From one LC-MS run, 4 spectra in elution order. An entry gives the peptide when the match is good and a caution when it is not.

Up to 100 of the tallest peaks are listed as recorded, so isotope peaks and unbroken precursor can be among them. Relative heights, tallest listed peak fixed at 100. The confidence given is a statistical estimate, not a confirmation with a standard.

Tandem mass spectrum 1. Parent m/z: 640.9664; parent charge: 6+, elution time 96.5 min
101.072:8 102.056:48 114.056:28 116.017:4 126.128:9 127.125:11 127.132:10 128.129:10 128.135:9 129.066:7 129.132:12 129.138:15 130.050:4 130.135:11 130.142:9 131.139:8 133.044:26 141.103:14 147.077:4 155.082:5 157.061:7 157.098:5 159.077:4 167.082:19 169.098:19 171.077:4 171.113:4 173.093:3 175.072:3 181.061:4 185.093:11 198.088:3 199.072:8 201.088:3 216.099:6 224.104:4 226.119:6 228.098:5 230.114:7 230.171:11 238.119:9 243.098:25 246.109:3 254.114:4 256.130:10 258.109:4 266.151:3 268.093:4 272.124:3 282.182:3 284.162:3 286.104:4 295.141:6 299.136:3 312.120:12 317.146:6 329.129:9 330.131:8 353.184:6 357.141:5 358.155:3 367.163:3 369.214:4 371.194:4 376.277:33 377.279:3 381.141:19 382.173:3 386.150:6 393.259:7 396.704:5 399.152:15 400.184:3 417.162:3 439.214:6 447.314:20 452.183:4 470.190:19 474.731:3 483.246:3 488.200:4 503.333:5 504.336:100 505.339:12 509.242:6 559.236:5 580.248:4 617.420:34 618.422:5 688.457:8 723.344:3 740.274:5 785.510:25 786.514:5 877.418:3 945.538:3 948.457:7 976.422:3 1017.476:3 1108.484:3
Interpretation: [Acetyl]-AESSAATQS[Phospho]PSVSSSSSGAEPSALGGGGGSPGAC[Carbamidomethyl]PALGAK[TMT6plex]
Reliability: tentative
Also possible: [Acetyl]-AESSAATQSPSVSSSSSGAEPSALGGGGGS[Phospho]PGAC[Carbamidomethyl]PALGAK[TMT6plex] - doubtful
Annotated peaks (top candidate):
Q immonium 101.072
E immonium 102.056
b1 114.056
tag reporter 126.128
tag reporter 127.125
tag reporter 127.132
tag reporter 128.129
tag reporter 128.135
internal GA 129.066
tag reporter 129.132
tag reporter 129.138
tag reporter 130.135
tag reporter 130.142
tag reporter 131.139
C(cam) immonium 133.044
internal PA-CO 141.103
internal SS-CO 147.077
internal PG 155.082
internal SS-H2O 157.061
internal PS-CO 157.098
internal SA 159.077
internal PS-H2O 167.082
internal PA 169.098
internal LG 171.113
internal AT 173.093
internal SS 175.072
internal PS 185.093
internal SGA-H2O 198.088
internal AE 201.088
internal SGA 216.099
internal PGA 226.119
internal SSA-H2O 228.098
internal TQ 230.114
whole tag 230.171
internal PSA-H2O 238.119
b2 243.098
internal SSA 246.109
internal PSA 256.130
internal GAE 258.109
internal PSV-H2O 266.151
internal PAL 282.182
internal PSV 284.162
internal GGSP 299.136
b3-H2O 312.120
internal SSAA 317.146
internal AC[Carbamidomethyl]P 329.129
internal PSAL 369.214
internal PSVS 371.194
y1 376.277
y1 isotope 377.279
internal PGAC[Carbamidomethyl] 386.150
y6^2 393.259
b4-H2O 399.152
b4 417.162
y2 447.314
b5-H2O 470.190
b5 488.200
y3 504.336
y3 isotope 505.339
b6 559.236
y4 617.420
y4 isotope 618.422
y5 688.457
y6 785.510
y6 isotope 786.514
y7 945.538

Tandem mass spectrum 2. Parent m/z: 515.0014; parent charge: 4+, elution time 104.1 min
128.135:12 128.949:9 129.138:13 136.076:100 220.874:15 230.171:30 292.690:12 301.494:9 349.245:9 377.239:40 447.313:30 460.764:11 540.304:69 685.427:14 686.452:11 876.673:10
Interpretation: [TMT6plex]-FYYSSGSSS[Phospho]PTHAK[TMT6plex]
Reliability: doubtful
Also possible: [TMT6plex]-FYYS[Phospho]SGSSSPTHAK[TMT6plex] - doubtful; [TMT6plex]-FYYSS[Phospho]GSSSPTHAK[TMT6plex] - doubtful; [TMT6plex]-FYYSSGS[Phospho]SSPTHAK[TMT6plex] - doubtful
Annotated peaks (top candidate):
tag reporter 128.135
tag reporter 129.138
Y immonium 136.076
whole tag 230.171
y3^2 292.690
a1 349.245
b1 377.239
y2 447.313
b2 540.304
y4 685.427

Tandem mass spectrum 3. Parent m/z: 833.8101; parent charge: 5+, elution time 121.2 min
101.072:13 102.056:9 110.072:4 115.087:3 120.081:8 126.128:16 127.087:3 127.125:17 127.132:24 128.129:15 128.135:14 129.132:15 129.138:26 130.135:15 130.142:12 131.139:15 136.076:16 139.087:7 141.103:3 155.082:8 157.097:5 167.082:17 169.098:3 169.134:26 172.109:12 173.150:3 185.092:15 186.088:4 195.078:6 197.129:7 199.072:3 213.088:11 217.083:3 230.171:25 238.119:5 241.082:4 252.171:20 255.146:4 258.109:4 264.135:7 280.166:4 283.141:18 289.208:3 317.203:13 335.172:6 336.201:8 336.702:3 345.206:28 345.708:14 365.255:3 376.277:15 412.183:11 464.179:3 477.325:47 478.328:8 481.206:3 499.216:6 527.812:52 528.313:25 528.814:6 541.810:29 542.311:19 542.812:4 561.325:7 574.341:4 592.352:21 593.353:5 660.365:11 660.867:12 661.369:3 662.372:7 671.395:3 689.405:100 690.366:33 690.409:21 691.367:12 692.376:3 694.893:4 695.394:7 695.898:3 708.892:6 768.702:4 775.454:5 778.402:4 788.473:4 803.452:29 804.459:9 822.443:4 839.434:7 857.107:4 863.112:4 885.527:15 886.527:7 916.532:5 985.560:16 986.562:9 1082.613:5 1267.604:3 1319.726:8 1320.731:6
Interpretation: [TMT6plex]-SPFEIIS[Phospho]PPASPPEM[Oxidation]TGQRVPSAPGQES[Phospho]PVPDTK[TMT6plex]
Reliability: tentative
Also possible: [TMT6plex]-SPFEIIS[Phospho]PPAS[Phospho]PPEM[Oxidation]TGQRVPSAPGQESPVPDTK[TMT6plex] - doubtful; [TMT6plex]-SPFEIIS[Phospho]PPASPPEM[Oxidation]TGQRVPS[Phospho]APGQESPVPDTK[TMT6plex] - doubtful
Annotated peaks (top candidate):
Q immonium 101.072
E immonium 102.056
F immonium 120.081
tag reporter 126.128
internal PG-CO 127.087
tag reporter 127.125
tag reporter 127.132
tag reporter 128.129
tag reporter 128.135
tag reporter 129.132
tag reporter 129.138
tag reporter 130.135
tag reporter 130.142
tag reporter 131.139
internal PA-CO 141.103
internal PG 155.082
internal SP-CO 157.097
internal SP-H2O 167.082
internal PA 169.098
internal VP-CO 169.134
internal SP 185.092
internal GQ 186.088
internal VP 197.129
internal DT-H2O 199.072
internal PD 213.088
internal DT 217.083
whole tag 230.171
internal QE 258.109
internal PGQ 283.141
a1 289.208
b1 317.203
y4-H2O^2 336.201
y4-H2O^2 isotope 336.702
y4^2 345.206
y4^2 isotope 345.708
y1 376.277
internal PGQE 412.183
y2 477.325
y2 isotope 478.328
b3 561.325
y3-H2O 574.341
y3 592.352
y3 isotope 593.353
a4 662.372
y4-H2O 671.395
y4 689.405
b4 690.366
y4 isotope 690.409
b4 isotope 691.367
b4 2nd isotope 692.376
a5 775.454
y5 788.473
b5 803.452
b5 isotope 804.459
y6 885.527
y6 isotope 886.527
b6 916.532
b7-H3PO4 985.560
b7-H3PO4 isotope 986.562
b8-H3PO4 1082.613

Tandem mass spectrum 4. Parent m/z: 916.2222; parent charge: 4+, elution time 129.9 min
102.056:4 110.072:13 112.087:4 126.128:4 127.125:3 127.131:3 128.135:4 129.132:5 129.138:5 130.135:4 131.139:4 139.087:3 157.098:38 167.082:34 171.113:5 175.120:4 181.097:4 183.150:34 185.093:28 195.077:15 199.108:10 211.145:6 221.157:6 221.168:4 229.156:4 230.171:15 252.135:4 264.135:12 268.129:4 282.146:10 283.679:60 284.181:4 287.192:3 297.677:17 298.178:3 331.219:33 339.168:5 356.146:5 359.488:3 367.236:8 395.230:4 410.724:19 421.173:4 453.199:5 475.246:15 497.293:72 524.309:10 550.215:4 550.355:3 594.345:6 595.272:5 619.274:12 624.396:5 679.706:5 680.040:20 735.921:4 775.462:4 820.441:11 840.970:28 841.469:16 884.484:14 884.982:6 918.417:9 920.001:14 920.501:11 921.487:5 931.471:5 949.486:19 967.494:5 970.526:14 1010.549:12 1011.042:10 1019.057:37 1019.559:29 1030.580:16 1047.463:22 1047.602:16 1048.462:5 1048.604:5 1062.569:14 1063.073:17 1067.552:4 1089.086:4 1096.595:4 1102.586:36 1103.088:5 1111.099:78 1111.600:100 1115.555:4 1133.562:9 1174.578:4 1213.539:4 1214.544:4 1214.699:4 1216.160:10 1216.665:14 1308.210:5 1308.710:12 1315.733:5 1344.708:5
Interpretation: [TMT6plex]-TPS[Phospho]PPEEPSPLPSPTASPNHTLAPASPAPVRPR
Reliability: confident
Molecular formula: C156[13C]4H255N43[15N]O52P
Calculated monoisotopic mass: 3660.8504 Da
Precursor error: +2.5 ppm
Order not shown by the fragments: P2-S3, P4-E6, P8-S9, P10-L11, P18-A23, P24-A28, P29-P32
Annotated peaks:
E immonium 102.056
H immonium 110.072
R-NH3 immonium 112.087
tag reporter 126.128
tag reporter 127.125
tag reporter 127.131
tag reporter 128.135
tag reporter 129.132
tag reporter 129.138
tag reporter 130.135
tag reporter 131.139
internal PS-CO 157.098
internal PS-H2O 167.082
internal PT-CO 171.113
y1 175.120
internal PT-H2O 181.097
internal PL-CO 183.150
internal PS 185.093
internal PT 199.108
internal PL 211.145
whole tag 230.171
internal PSP-H2O 264.135
internal PSP 282.146
internal SPL 298.178
b1 331.219
internal PEE 356.146
internal PSPL 395.230
internal PPEE 453.199
b3-H3PO4 497.293
y10^2 524.309
b4-H3PO4 594.345
b3 595.272
y5 624.396
y20^3 679.706
y7-NH3 775.462
b6-H3PO4 820.441
y16^2 840.970
y16^2 isotope 841.469
y17^2 884.484
y17^2 isotope 884.982
b6 918.417
y18^2 920.001
y18^2 isotope 920.501
b7-H3PO4 949.486
y19^2 970.526
y20-NH3^2 1010.549
y20-NH3^2 isotope 1011.042
y20^2 1019.057
y20^2 isotope 1019.559
y10-NH3 1030.580
b7 1047.463
y10 1047.602
b7 isotope 1048.462
y10 isotope 1048.604
y21^2 1062.569
y21^2 isotope 1063.073
y22-NH3^2 1102.586
y22-NH3^2 isotope 1103.088
y22^2 1111.099
y22^2 isotope 1111.600
b9-H3PO4 1133.562
b9-H2O 1213.539
b9-H2O isotope 1214.544
y12-NH3 1214.699
y24^2 1216.160
y24^2 isotope 1216.665
y26^2 1308.210
y26^2 isotope 1308.710

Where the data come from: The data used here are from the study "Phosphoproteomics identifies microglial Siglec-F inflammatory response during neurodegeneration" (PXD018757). In terms of species, the sample is from Mus musculus. Conditions of this sample: method: TMT labelled, phosphopeptide enrichment, LC-MS/MS. Enzymatic digestion was performed using trypsin. Fragmentation technique: HCD.